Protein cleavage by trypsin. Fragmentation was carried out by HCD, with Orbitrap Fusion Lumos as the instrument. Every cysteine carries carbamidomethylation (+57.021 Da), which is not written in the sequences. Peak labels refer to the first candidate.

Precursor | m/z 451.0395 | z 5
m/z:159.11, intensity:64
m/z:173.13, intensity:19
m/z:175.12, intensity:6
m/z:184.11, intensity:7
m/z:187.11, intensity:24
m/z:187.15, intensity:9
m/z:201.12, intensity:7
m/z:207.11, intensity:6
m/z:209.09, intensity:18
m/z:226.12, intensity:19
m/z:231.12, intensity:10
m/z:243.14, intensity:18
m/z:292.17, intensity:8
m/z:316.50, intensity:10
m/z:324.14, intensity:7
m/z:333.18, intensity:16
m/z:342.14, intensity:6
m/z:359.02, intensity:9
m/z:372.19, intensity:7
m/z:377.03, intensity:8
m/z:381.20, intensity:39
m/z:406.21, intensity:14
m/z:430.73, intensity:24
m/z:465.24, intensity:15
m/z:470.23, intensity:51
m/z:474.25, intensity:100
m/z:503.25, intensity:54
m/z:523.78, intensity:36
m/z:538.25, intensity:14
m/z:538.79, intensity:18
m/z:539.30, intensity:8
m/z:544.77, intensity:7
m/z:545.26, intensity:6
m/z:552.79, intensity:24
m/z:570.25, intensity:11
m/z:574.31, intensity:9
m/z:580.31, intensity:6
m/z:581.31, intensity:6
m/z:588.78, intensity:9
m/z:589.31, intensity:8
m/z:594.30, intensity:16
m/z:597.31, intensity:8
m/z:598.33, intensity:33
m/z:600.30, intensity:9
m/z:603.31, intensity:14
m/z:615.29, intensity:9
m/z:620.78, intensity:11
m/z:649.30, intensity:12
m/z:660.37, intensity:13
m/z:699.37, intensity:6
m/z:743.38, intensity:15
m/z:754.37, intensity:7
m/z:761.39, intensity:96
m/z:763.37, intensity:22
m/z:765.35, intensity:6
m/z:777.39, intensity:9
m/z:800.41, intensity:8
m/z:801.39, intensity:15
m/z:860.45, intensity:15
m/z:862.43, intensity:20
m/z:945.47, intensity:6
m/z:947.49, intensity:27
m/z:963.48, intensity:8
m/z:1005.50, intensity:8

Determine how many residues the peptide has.
Its length is 20 residues.

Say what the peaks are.
m/z 159.11: int VS-CO
m/z 173.13: int VT-CO
m/z 187.11: int VS
m/z 201.12: int VT
m/z 226.12: b_2-NH3
m/z 243.14: b_2
m/z 292.17: int KY
m/z 316.50: y_8 3+
m/z 333.18: y_3
m/z 372.19: y_6-H2O 2+
m/z 381.20: y_6 2+
m/z 406.21: b_3
m/z 430.73: y_7 2+
m/z 465.24: y_8-H2O 2+
m/z 470.23: y_4
m/z 474.25: y_8 2+
m/z 503.25: b_9 2+
m/z 523.78: y_9 2+
m/z 552.79: b_10 2+
m/z 574.31: y_10 2+
m/z 580.31: y_5-H2O
m/z 581.31: y_5-NH3
m/z 594.30: b_11-H2O 2+
m/z 598.33: y_5
m/z 603.31: b_11 2+
m/z 649.30: b_6
m/z 743.38: y_6-H2O
m/z 761.39: y_6
m/z 777.39: b_7
m/z 860.45: y_7
m/z 947.49: y_8
m/z 1005.50: b_9

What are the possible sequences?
{"NKYGGEKIDVTVSVYKHGEK": "99%"}